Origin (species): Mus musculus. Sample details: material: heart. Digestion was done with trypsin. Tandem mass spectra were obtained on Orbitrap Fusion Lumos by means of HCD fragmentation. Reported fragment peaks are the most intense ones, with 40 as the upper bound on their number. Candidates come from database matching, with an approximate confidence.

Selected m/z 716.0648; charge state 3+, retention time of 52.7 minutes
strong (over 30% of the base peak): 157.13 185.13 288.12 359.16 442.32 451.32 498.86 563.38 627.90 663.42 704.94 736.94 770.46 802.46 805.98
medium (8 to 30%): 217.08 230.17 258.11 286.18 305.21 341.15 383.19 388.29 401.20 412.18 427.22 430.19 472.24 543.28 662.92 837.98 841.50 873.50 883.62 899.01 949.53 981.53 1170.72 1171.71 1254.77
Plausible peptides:
1) AITDAAMM(ox)AEELK(tmtpro)K(tmtpro) (0.95)
Modified residues: oxidation on M8, a TMTpro tag on K13 and a TMTpro tag on K14
Formula: C80[13C]14H162N18[15N]4O29S2
Precursor mass error: +2.6 ppm
Share of listed intensity explained: 88%
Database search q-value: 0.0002
Observed mass: 2145.173 Da
Ion assignments: 663.42 [y6^2] | 157.13 [a2] | 770.46 [y8-CH4SO^2] | 704.94 [y7-CH4SO^2] | 451.32 [y1] | 627.90 [y5^2] | 805.98 [y9-CH4SO^2] | 185.13 [b2] | 288.12 [internal TDA] | 359.16 [internal TDAA] | 563.38 [y4^2] | 736.94 [y7^2] | 442.32 [y2^2] | 498.86 [y3^2] | 802.46 [y8^2] | 217.08 [internal TD] | 837.98 [y9^2] | 949.53 [y12-CH4SO^2] | 841.50 [y10-CH4SO^2] | 258.11 [internal DAA] | 401.20 [b4] | 883.62 [y2] | 305.21 [tag ion] | 472.24 [b5] | 543.28 [b6] | 981.53 [y12^2] | 873.50 [y10^2] | 286.18 [b3] | 383.19 [b4-H2O]